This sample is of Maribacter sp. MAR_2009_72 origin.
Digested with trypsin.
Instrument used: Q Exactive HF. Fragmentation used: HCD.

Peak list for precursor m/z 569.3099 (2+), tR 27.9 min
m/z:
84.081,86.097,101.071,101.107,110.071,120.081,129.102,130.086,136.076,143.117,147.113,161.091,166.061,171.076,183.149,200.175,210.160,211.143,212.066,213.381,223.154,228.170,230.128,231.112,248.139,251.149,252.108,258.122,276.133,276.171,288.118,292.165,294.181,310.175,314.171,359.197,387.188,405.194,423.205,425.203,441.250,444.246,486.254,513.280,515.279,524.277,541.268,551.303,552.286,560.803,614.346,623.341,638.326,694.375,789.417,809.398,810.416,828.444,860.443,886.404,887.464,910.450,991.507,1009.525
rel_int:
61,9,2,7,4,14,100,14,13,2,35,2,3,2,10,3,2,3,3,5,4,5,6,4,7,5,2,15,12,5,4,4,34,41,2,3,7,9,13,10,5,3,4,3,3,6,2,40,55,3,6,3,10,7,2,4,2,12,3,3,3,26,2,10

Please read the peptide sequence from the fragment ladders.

The 2+ precursor ion, m/z 569.3099, has neutral mass 1136.605 Da.

y ions, from the C-terminus, starting at water plus a proton (19.018):
y1 147.113: +128.095 = K
y2 310.175: +163.062 = Y
y3 425.203: +115.028 = D
y4 524.277: +99.074 = V
y5 623.341: +99.064 = V
y6 694.375: +71.034 = A
y7 809.398: +115.023 = D
y8 910.450: +101.052 = T
y9 1009.525: +99.075 = V
Taking the last y ion from MH+ leaves 128.09 = K

For the b series, read from the N-terminus and start from a proton (1.007):
b2 228.170: +227.163 = a gap that may be K + V (this step gives no order)
b4 444.246: +216.076 = a gap that may be C + L/I, or D + T, or E + S (this step gives no order)
b5 515.279: +71.033 = A
b6 614.346: +99.067 = V
b8 828.444: +214.098 = a gap that may be D + V (this step gives no order)
b9 991.507: +163.063 = Y
Beyond the last b ion, up to the whole peptide (MH+, less water): 128.09 = K

With a calculated mass of 1136.608 Da, KVTDAVVDYK is the matched peptide.

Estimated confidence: confident, 99%
Annotation:
- immonium K-NH3, 84.081
- a1, 101.107
- y1-H2O, 129.102
- y1-NH3, 130.086
- immonium Y, 136.076
- y1, 147.113
- a2, 200.175
- b2-H2O, 210.160
- b2-NH3, 211.143
- b2, 228.170
- int. TDA, 288.118
- y2-H2O, 292.165
- y2, 310.175
- int. VVD, 314.171
- int. VTDA, 387.188
- y3, 425.203
- b4, 444.246
- b5, 515.279
- y4, 524.277
- p-NH3++, 560.803
- b6, 614.346
- y5, 623.341
- y6, 694.375
- y7, 809.398
- b8, 828.444
- y8, 910.450
- b9, 991.507
- y9, 1009.525